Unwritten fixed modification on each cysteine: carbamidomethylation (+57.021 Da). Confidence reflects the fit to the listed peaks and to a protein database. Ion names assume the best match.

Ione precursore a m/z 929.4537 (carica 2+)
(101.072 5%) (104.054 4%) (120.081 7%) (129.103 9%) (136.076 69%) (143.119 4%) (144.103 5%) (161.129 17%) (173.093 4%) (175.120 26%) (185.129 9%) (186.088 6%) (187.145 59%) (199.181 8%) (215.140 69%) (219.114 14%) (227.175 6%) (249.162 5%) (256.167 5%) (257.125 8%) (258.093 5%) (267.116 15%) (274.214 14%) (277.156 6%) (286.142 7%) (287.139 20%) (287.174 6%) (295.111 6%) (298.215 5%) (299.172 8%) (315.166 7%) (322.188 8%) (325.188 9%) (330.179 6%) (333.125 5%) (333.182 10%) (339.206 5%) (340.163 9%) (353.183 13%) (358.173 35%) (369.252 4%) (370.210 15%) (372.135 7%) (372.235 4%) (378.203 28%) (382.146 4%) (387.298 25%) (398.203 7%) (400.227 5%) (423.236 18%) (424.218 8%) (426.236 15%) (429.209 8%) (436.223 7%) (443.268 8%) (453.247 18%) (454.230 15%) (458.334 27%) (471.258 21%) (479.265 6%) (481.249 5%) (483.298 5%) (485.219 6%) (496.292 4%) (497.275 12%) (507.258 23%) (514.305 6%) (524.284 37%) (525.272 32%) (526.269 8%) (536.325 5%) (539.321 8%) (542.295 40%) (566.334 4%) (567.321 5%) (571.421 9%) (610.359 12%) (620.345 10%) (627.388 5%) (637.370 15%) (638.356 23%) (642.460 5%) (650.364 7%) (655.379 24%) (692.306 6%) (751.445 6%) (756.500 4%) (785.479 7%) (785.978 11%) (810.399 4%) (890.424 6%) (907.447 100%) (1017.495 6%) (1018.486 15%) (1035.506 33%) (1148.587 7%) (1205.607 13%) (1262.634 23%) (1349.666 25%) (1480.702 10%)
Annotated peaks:
y_1+ +R 175.120
y_2+ +F 322.188
y_3+ +T 423.236
y_4+ +I 536.325
y_5+ +N 650.364
y_6+ +C 810.399
y_7+ +P 907.447
y_8+ +Q 1035.506
y_9+ +I 1148.587
y_10+ +G 1205.607
y_11+ +G 1262.634
y_12+ +S 1349.666
y_13+ +M 1480.702
b_2+ +TL 215.140
b_3+ +Y 378.203
y_7-NH3+ 890.424
y_8-H2O+ 1017.495
y_8-NH3+ 1018.486
b_7-H2O+ 692.306
a_2+ 187.145
int. GIQ 299.172
int. SGGI 315.166
int. MSGG 333.125
int. IQP 339.206
int. PCN 372.135
int. YMS 382.146
int. PCNI 485.219
Q immonium 101.072
M immonium 104.054
F immonium 120.081
Y immonium 136.076
Suggested sequence: TLYMSGGIQPCNITFR (99%)
Mods: only the fixed ones | Chemical formula: C81H128N22O24S2 | Matched intensity: 43% | Cleavages seen: 14 of 15

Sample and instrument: Organism of origin: Neurospora crassa. Sample conditions: strain: FGSC 2489; genotype: wild type; medium: Vogel's salts, pre-grown on 2% sucrose; treatment: cellobiose; dose: 0.5%; time: 2 minute. Peptides were generated by digestion with trypsin. MS/MS acquired on Q Exactive.